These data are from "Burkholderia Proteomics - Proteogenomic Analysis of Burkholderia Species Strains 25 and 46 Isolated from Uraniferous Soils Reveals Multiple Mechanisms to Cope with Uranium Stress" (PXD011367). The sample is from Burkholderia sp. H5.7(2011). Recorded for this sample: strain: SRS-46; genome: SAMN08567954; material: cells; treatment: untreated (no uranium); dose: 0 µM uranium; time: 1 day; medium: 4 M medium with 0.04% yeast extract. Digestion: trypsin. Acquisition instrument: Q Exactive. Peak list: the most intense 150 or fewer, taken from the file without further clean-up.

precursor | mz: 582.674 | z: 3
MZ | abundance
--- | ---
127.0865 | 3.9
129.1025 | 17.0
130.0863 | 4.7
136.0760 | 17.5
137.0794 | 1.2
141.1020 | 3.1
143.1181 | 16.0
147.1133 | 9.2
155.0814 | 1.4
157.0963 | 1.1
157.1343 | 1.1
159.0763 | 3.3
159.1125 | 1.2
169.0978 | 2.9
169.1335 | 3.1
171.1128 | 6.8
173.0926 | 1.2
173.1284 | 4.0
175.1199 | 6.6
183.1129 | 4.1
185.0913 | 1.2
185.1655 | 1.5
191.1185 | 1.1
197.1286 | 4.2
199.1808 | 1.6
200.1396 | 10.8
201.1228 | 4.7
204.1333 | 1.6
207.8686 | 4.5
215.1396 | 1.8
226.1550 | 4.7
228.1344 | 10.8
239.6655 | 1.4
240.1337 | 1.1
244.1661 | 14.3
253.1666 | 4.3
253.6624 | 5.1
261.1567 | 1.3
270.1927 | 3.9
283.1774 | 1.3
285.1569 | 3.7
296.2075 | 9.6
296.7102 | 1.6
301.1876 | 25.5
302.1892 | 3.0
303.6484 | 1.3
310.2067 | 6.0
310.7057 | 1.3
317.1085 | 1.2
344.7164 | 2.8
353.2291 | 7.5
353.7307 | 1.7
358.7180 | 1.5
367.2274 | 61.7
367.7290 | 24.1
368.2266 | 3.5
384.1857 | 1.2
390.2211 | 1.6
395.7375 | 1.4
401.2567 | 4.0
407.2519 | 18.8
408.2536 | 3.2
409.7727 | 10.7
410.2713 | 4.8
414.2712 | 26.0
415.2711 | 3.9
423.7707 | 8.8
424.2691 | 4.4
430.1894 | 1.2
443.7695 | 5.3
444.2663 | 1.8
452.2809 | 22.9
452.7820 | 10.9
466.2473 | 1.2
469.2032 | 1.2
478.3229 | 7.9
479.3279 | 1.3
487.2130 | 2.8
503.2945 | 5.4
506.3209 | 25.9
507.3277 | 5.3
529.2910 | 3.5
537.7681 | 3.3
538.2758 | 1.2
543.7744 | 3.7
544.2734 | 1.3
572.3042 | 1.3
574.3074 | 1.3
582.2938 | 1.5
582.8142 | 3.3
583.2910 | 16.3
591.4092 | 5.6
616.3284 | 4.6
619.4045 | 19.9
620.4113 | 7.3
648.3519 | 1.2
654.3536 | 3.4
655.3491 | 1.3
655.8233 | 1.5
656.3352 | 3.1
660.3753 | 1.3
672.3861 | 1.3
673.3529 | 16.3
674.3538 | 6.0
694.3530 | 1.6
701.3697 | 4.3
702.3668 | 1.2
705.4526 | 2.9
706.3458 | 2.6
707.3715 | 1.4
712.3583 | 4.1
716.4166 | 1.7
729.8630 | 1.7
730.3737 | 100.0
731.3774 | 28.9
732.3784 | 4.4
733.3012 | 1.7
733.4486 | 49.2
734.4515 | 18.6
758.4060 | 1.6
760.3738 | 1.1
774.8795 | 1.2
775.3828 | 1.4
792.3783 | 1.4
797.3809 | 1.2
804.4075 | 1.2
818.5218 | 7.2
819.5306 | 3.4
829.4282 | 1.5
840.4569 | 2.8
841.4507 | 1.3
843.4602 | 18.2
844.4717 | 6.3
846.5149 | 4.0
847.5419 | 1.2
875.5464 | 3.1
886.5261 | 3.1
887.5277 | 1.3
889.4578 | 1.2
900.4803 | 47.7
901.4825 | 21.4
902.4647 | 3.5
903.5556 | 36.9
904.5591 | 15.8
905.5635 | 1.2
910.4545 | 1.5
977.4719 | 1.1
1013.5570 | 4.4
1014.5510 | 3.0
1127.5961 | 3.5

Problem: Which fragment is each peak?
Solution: 147.1133 -> y1, 244.1661 -> y2, 301.1876 -> y3, 414.2712 -> y4, 616.3284 -> y6, 673.3529 -> y7, 730.3737 -> y8, 843.4602 -> y9, 900.4803 -> y10, 1013.5570 -> y11, 1127.5961 -> y12, 270.1927 -> b2, 407.2519 -> b3, 506.3209 -> b4, 253.6624 -> b4++, 619.4045 -> b5, 310.2067 -> b5++, 733.4486 -> b6, 367.2274 -> b6++, 423.7707 -> b7++, 903.5556 -> b8, 452.2809 -> b8++, 129.1025 -> y1-H2O, 130.0863 -> y1-NH3, 226.1550 -> y2-H2O, 283.1774 -> y3-H2O, 655.3491 -> y7-H2O, 712.3583 -> y8-H2O, 253.1666 -> b2-NH3, 127.0865 -> b2-NH3++, 390.2211 -> b3-NH3, 716.4166 -> b6-NH3, 358.7180 -> b6-NH3++, 886.5261 -> b8-NH3, 443.7695 -> b8-NH3++, 478.3229 -> a4, 591.4092 -> a5, 705.4526 -> a6, 143.1181 -> internal IG-CO, 155.0814 -> internal GP, 171.1128 -> internal IG, 200.1396 -> internal IN-CO, 228.1344 -> internal IN, 285.1569 -> internal NIG, 317.1085 -> internal GGSD, 302.1892 -> y3 13C, 310.7057 -> b5++ 13C, 367.7290 -> b6++ 13C, 408.2536 -> b3 13C, 415.2711 -> y4 13C, 424.2691 -> b7++ 13C, 452.7820 -> b8++ 13C, 479.3279 -> a4 13C, 507.3277 -> b4 13C, 620.4113 -> b5 13C, 674.3538 -> y7 13C, 731.3774 -> y8 13C, 732.3784 -> y8 13C2, 734.4515 -> b6 13C, 887.5277 -> b8-NH3 13C, 901.4825 -> y10 13C, 904.5591 -> b8 13C, 905.5635 -> b8 13C2

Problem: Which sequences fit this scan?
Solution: IRHVINIGIGGSDLGPK, probability 0.99

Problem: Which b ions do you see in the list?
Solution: b2, b3, b4, b5, b6, b7 and b8.

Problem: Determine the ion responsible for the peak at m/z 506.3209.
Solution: The peak at m/z 506.3209 is the ion b4, which here means the first 4 residues (IRHV), charge 1+.

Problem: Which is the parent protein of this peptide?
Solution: Glucose-6-phosphate isomerase (pgi, A0AAX2RSA1, Burkholderia cepacia), residues 141 to 157 (other genes whose proteins hold it: 1).

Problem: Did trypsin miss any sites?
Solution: Count: 1. Location: after R2.